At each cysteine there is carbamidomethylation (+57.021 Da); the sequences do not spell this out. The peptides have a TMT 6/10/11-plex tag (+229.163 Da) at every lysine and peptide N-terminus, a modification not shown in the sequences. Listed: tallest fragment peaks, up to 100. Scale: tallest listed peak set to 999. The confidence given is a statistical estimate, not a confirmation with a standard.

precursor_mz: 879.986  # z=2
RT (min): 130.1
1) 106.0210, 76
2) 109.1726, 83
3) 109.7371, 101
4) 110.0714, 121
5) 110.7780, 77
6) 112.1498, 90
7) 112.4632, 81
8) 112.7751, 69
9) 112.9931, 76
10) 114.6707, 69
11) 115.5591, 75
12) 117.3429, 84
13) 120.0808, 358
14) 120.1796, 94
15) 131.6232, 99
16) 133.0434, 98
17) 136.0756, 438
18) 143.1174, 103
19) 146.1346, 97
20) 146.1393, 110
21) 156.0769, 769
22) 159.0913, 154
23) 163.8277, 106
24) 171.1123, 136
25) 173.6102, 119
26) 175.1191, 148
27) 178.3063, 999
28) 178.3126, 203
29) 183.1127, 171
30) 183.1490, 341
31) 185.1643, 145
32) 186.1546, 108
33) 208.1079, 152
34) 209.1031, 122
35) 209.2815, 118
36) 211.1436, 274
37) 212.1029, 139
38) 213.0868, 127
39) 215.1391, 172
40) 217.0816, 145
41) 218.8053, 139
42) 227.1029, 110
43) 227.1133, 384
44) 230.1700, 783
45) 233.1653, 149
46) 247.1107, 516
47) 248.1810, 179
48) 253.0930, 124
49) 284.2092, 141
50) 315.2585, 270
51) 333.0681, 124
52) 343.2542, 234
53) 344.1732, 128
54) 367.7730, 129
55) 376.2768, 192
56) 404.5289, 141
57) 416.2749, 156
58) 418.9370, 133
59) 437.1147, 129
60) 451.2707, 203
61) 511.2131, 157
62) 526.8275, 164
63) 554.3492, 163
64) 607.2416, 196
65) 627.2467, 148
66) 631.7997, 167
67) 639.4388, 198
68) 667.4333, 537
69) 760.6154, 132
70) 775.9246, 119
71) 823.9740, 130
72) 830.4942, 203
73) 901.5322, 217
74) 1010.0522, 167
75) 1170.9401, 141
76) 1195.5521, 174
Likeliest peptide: IPNIYAIGDVVAGPM - fair
Annotation: y2 (247.1107), b1 (343.2542), b3 (554.3492), b4 (667.4333), b5 (830.4942), b6 (901.5322), a1 (315.2585), a4 (639.4388), imm(Y) (136.0756), intact tag (230.1700)

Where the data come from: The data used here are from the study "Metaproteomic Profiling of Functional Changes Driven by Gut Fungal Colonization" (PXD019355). Sample organism: Mus musculus. Gnotobiotic mice were colonized with a bacterial consortium, a fungal consortium, both, or kept germ-free to study how gut fungi change the host proteome. Jejunal tissue was analysed with TMT 6-plex labelling, with several samples mixed in each run. Jejunal tissue lysed by bead-beating, trypsin digested, TMT 6-plex labelled, C18 nanoLC 120 min gradient, Orbitrap Fusion Lumos with MS2 and MS3 (SPS) acquisition. Recorded for this sample: material: jejunal tissue. Enzyme: trypsin. Run on Orbitrap Fusion Lumos, fragmented with HCD.